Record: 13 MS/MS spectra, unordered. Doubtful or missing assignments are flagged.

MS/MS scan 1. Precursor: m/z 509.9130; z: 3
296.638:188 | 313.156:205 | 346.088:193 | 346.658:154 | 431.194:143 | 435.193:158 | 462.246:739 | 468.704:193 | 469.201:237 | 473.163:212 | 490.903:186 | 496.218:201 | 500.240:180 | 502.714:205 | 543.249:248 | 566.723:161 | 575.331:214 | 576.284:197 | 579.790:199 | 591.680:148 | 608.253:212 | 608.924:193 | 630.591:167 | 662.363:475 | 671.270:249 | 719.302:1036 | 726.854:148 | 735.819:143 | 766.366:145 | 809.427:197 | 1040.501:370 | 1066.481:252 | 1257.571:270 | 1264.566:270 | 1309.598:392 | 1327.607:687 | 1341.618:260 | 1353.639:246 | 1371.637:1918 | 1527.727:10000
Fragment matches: 462.246 -> y3 +WTR, 575.331 -> y4 +I, 662.363 -> y5 +S, 809.427 -> y6 +F, 1371.637 -> y12, 719.302 -> b8, 1066.481 -> b11 +FSI, 726.854 -> y13-H2O++, 1527.727 -> precursor
Leading candidate: GVAGVPAEFSIWTR and a calcium ion in place of two protons (+37.947 Da), position not fixed by the fragments
Chance of being right: 40%

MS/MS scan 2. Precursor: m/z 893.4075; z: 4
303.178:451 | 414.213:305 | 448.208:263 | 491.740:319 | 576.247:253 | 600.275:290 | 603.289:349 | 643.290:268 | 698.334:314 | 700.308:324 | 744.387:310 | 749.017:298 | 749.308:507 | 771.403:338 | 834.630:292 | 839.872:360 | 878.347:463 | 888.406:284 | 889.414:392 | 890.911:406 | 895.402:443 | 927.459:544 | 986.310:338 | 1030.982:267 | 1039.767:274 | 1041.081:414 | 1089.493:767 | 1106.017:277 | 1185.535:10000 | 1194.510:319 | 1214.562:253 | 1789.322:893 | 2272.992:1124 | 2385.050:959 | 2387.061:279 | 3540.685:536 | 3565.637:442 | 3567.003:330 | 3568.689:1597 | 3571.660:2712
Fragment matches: 448.208 -> y4, 749.308 -> y7 +GDE, 878.347 -> y8 +E, 1185.535 -> y11 +PPL, 1194.510 -> y22++, 2272.992 -> b22
Leading candidate: LGLGIDEDEVAAEEPNAAVPDEIPPLEGDEDASR, carrying a potassium ion in place of a proton (+37.956 Da) at an undetermined site
Chance of being right: 40%

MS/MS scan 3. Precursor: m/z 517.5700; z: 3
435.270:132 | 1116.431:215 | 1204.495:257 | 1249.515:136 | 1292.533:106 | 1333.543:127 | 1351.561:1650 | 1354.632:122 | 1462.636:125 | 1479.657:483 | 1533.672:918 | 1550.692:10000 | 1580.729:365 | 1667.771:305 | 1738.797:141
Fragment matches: 435.270 -> y3 +LFR, 1204.495 -> y9, 1351.561 -> y10 +F, 1479.657 -> y11 +K, 1116.431 -> b9, 1333.543 -> y10-H2O, 1462.636 -> y11-NH3, 1550.692 -> precursor
Leading candidate: AKFEELNMDLFR, carrying a calcium ion in place of two protons (+37.947 Da) at an undetermined site
Chance of being right: 40%

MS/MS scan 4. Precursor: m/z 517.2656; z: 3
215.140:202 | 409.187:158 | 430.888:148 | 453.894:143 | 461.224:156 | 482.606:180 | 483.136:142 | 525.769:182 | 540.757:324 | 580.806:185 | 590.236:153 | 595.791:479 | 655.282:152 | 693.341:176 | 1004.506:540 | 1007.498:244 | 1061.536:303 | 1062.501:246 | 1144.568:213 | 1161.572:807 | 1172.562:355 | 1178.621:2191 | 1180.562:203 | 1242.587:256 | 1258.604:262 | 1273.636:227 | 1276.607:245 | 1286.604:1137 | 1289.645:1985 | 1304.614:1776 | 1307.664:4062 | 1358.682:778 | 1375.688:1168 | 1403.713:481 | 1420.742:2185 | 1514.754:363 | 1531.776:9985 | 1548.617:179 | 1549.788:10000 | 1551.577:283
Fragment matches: none
Leading candidate: not identified

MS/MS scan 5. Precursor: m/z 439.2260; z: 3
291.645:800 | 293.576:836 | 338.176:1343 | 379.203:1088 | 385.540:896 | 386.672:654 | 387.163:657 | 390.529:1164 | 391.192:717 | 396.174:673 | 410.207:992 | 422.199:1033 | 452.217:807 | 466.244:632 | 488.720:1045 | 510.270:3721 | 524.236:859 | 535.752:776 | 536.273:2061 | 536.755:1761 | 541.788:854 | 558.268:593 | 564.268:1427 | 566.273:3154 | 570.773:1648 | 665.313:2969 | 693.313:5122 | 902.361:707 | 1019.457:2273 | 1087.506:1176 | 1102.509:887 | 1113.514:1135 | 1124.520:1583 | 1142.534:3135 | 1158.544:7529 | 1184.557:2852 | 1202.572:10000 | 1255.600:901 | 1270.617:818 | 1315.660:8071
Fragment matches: 338.176 -> y2 +YR, 510.270 -> y4 +AT, 452.217 -> y7++ +LE(k)I, 566.273 -> y9++ +LD, 1202.572 -> y10 +A, 693.313 -> b6, 422.199 -> y3-NH3, 386.672 -> y6-H2O++, 387.163 -> y6-NH3++, 1113.514 -> y9-H2O, 1184.557 -> y10-H2O, 1315.660 -> precursor
Leading candidate: LALDLEIATYR with a potassium ion in place of a proton (+37.956 Da); the site is not settled
Chance of being right: 85%

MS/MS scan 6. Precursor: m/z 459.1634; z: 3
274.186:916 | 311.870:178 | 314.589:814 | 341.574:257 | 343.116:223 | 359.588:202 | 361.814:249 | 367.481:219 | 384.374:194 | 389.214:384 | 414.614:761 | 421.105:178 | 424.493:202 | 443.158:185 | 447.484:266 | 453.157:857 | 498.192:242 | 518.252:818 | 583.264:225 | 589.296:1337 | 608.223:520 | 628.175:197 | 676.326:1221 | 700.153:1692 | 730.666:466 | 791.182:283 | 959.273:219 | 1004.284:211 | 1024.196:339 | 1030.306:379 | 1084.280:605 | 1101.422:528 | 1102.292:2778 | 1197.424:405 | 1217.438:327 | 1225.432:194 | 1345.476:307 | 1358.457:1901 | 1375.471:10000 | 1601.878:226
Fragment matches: 274.186 -> y2 +VR, 389.214 -> y3 +D, 518.252 -> y4 +E, 589.296 -> y5 +A, 676.326 -> y6 +S, 608.223 -> y11++, 700.153 -> b6, 1102.292 -> b10, 1197.424 -> y11-H2O, 1084.280 -> b10-H2O, 453.157 -> precursor-H2O+++, 1375.471 -> precursor
Leading candidate: C(cam)DSSPDSAEDVR with a calcium ion in place of two protons (+37.947 Da) (unlocalised)
Chance of being right: 90%

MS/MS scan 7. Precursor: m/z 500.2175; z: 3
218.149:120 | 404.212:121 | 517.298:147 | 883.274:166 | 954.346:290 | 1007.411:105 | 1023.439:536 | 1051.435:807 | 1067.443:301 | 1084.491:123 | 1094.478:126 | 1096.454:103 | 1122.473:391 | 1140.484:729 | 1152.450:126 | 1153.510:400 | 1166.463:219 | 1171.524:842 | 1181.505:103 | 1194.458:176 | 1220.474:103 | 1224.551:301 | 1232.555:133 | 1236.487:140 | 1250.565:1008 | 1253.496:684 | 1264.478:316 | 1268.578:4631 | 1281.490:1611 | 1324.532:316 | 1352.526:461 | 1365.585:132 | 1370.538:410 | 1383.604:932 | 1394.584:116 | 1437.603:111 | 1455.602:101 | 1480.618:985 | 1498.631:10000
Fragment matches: none
Leading candidate: unknown

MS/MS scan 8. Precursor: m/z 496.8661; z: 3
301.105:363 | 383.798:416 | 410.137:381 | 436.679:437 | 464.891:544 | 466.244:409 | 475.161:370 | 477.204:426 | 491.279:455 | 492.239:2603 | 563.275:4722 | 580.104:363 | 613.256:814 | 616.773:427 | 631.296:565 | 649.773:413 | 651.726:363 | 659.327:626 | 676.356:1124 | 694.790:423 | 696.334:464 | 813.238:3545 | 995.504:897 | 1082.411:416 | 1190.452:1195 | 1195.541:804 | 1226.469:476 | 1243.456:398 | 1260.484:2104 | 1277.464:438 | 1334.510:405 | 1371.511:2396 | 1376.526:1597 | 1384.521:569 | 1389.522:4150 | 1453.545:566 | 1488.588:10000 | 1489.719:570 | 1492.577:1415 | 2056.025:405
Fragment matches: 492.239 -> y3 +WMR, 563.275 -> y4 +A, 676.356 -> y5 +I, 1260.484 -> y10, 1389.522 -> y11 +E, 813.238 -> b7, 659.327 -> y5-NH3, 1243.456 -> y10-NH3, 1371.511 -> y11-H2O, 1488.588 -> precursor
Leading candidate: VEC(cam)VGDDIAWMR, carrying a calcium ion in place of two protons (+37.947 Da) at an undetermined site
Chance of being right: 40%

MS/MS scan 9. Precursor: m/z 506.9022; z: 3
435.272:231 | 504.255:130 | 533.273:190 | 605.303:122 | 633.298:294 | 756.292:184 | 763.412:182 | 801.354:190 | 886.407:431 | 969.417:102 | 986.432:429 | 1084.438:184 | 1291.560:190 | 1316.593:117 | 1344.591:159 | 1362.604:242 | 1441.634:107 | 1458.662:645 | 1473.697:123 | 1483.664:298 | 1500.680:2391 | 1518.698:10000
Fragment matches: none
Leading candidate: not identified

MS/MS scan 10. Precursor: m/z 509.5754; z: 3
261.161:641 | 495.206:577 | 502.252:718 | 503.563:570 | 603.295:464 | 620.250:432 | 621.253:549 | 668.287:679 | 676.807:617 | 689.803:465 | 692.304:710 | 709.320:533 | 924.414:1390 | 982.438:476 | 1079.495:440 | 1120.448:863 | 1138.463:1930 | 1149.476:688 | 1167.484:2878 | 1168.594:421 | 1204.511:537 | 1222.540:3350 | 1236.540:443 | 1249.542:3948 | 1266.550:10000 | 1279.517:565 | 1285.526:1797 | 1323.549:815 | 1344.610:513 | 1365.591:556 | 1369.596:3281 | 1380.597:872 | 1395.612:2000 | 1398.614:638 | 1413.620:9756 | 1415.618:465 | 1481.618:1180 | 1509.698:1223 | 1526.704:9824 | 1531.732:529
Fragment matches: 502.252 -> y4, 603.295 -> y5 +T, 1167.484 -> y11, 1266.550 -> y12 +V, 1413.620 -> y13 +F, 261.161 -> b2 +IF, 924.414 -> b9, 1380.597 -> b13, 1149.476 -> y11-H2O, 1395.612 -> y13-H2O, 503.563 -> precursor-H2O+++, 1526.704 -> precursor
Leading candidate: IFVGGLSPDTPEEK with a potassium ion in place of a proton (+37.956 Da); the site is not settled
Chance of being right: 35%

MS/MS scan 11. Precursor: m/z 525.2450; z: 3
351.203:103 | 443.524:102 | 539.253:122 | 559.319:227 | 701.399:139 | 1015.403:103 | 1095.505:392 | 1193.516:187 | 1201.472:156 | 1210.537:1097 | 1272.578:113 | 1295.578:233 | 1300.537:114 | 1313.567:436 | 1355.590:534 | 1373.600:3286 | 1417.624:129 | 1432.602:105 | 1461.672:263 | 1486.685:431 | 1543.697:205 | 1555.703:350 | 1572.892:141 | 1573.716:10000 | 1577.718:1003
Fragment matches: 559.319 -> y5, 1095.505 -> y10, 1210.537 -> y11 +D, 1373.600 -> y12 +Y, 1486.685 -> y13 +L, 1015.403 -> b9, 1201.472 -> b11 +GE, 1300.537 -> b12 +V, 539.253 -> y10-H2O++, 1193.516 -> y11-NH3, 1355.590 -> y12-H2O, 1573.716 -> precursor
Leading candidate: SLYDEVAAQGEVVR and a calcium ion in place of two protons (+37.947 Da), position not fixed by the fragments
Chance of being right: 90%

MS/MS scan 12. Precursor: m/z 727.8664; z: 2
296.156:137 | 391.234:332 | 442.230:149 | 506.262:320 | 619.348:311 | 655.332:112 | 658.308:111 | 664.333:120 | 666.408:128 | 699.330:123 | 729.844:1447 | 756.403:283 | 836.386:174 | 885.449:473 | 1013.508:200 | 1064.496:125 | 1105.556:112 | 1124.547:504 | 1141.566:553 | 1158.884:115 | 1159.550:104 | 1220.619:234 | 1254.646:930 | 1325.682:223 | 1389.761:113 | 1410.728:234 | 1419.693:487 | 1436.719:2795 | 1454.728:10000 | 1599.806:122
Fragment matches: 391.234 -> y3 +LMK, 506.262 -> y4 +D, 619.348 -> y5 +L, 756.403 -> y6 +H, 885.449 -> y7 +E, 1013.508 -> y8 +Q, 1141.566 -> y9 +Q, 1254.646 -> y10 +L, 1325.682 -> y11 +A, 442.230 -> b4, 699.330 -> b6 +QE, 836.386 -> b7 +H, 1064.496 -> b9 +LD, 1124.547 -> y9-NH3, 296.156 -> b3-H2O, 1454.728 -> precursor
Leading candidate: EALQQEHLDLMK
Chance of being right: 99%

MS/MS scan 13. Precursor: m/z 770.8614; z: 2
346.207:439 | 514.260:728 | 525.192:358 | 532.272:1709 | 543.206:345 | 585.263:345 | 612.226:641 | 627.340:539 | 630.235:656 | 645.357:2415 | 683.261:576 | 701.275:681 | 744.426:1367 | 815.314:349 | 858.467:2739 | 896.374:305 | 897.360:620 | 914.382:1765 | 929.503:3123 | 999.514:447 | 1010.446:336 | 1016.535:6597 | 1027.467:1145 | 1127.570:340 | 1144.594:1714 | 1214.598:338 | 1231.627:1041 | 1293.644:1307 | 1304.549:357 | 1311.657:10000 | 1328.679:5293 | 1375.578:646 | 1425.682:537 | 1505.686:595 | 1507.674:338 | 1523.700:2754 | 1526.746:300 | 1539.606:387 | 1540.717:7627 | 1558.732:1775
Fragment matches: 346.207 -> y3 +AQK, 532.272 -> y5 +GE, 645.357 -> y6 +L, 744.426 -> y7 +V, 858.467 -> y8 +N, 929.503 -> y9 +A, 1016.535 -> y10 +S, 1144.594 -> y11 +Q, 1231.627 -> y12 +S, 1328.679 -> y13 +P, 1425.682 -> y14 +D(-h2o), 525.192 -> b5, 612.226 -> b6 +S, 683.261 -> b7 +A, 896.374 -> b9 +NV, 514.260 -> y5-H2O, 627.340 -> y6-H2O, 999.514 -> y10-NH3, 1127.570 -> y11-NH3, 1214.598 -> y12-NH3, 1311.657 -> y13-NH3, 1540.717 -> precursor, 585.263 -> internal PSQSAN
Leading candidate: DD(-h2o)PSQSANVLGEAQK
Chance of being right: 55%
Also possible: D(-h2o)DPSQSANVLGEAQK (prob. 35%)
The site of the modification is ambiguous.

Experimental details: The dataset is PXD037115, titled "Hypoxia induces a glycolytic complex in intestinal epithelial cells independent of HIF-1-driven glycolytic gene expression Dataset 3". Sampled organism(s): Homo sapiens. Digestion protease: trypsin. The spectra were recorded on Q Exactive. Multiply charged fragments may be listed at their singly charged m/z, since the data were charge-deconvoluted.